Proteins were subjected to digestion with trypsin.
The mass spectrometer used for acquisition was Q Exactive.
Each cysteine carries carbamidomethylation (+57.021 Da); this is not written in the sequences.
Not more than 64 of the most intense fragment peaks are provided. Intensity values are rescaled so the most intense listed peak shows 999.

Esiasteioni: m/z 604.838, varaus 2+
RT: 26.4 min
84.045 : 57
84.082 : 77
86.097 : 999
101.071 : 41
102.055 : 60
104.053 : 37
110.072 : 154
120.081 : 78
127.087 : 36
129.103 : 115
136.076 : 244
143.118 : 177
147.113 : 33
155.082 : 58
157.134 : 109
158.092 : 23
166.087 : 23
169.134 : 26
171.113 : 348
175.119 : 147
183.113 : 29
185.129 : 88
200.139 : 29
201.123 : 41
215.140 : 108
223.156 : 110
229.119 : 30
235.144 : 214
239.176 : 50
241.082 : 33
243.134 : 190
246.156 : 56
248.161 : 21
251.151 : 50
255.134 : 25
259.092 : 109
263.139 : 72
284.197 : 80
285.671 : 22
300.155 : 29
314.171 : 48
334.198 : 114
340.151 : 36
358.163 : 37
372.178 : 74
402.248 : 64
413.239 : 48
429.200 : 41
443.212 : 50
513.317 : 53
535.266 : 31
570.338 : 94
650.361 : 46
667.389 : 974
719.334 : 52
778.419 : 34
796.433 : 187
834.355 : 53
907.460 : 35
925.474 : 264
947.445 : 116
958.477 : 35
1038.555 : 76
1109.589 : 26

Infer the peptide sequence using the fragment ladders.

The precursor m/z of 604.838 at charge 2+ translates to a neutral mass of 1207.661 Da.

y-ion series, C-terminus onward, starting at 19.018 (water plus a proton):
y1 175.119: +156.101 = R
y2 246.156: +71.037 = A
y(n) 513.317: +267.161 = a gap, not read here
y(n) 570.338: +57.021 = G
y(n) 667.389: +97.051 = P
y(n) 796.433: +129.044 = E
y(n) 925.474: +129.041 = E
y(n) 1038.555: +113.081 = L/I
y(n) 1109.589: +71.034 = A
Taking the last y ion from MH+ leaves 99.08 = V

b ions in order from the N-terminus, measured from a proton (1.007):
b2 171.113: +170.106 = a gap that fits A + V, or G + L/I (order open)
b3 284.197: +113.084 = L/I
b4 413.239: +129.042 = E

That gives VALEEPG[gap 267.161]AR; these steps do not settle the rest. L = Leu or Ile.

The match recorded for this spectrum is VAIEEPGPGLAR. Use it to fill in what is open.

- PGL: calculated 267.158, observed 267.161
Total: 1207.656 Da calculated, 1207.661 Da from the precursor.

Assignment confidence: confident
Ion assignments:
ion	m/z
Imm-E-H2O	84.05
Imm-L/I	86.10
Imm-E	102.06
PG-CO internal	127.09
a2	143.12
PG internal	155.08
AI-CO internal	157.13
y1-NH3	158.09
b2	171.11
y1	175.12
AI internal	185.13
IE-CO internal	215.14
EE-H2O internal	241.08
IE internal	243.13
y2	246.16
EE internal	259.09
b3	284.20
y6^2	285.67
AIE internal	314.17
y7^2	334.20
IEE internal	372.18
b4	413.24
AIEE internal	443.21
y5	513.32
y6	570.34
y7-NH3	650.36
y7	667.39
y8-H2O	778.42
y8	796.43
y9-H2O	907.46
y9	925.47
y10	1038.56
y11	1109.59